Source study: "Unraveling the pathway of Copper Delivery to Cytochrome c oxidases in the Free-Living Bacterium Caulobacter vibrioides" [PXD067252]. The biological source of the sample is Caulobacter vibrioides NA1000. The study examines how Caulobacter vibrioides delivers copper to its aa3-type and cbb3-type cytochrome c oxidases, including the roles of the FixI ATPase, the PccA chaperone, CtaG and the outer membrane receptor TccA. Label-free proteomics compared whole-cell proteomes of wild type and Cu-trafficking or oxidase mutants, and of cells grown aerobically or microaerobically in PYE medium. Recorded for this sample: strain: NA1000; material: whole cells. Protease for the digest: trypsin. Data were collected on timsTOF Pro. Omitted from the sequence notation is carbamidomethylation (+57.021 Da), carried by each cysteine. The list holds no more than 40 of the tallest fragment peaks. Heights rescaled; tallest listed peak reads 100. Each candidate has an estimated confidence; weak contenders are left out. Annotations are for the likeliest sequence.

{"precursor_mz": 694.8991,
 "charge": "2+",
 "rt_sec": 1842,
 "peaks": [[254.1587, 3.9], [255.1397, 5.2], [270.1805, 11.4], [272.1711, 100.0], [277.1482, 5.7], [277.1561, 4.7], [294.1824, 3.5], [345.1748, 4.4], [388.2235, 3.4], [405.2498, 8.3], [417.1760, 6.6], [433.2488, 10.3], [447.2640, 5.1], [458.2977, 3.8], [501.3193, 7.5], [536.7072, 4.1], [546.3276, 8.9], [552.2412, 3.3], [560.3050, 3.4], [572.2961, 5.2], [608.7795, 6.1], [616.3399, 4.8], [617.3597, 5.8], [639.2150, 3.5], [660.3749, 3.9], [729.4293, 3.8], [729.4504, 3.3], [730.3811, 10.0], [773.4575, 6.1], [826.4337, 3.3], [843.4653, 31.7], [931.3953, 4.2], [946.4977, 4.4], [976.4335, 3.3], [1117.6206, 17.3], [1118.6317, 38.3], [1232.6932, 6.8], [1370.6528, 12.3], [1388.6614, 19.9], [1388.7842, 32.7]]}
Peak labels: y2 +PR 272.1711; y5 +KTD 616.3399; y6 +N 730.3811; y7 +I 843.4653; y9^2 +YI 560.3050; y10 +I 1232.6932; b3 +GVI 270.1805; b4 +Y 433.2488; b5 +I 546.3276; b7 +IN 773.4575; b10 +KTD 1117.6206; y2-H2O 254.1587; y7-NH3 826.4337; a4 405.2498; p 1388.7842; int. IY 277.1561; int. KTD 345.1748
Candidate: GVIYIINKTDPR
Reliability: near certain
Alternatives: none
Molecular formula: C63H105N17O18 | Calculated mass: 1387.7823 Da | Precursor error: +0.9 ppm | Intensity explained: 62% | Bond coverage: 7 of 11 | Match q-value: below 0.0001 | Taxon: Caulobacter vibrioides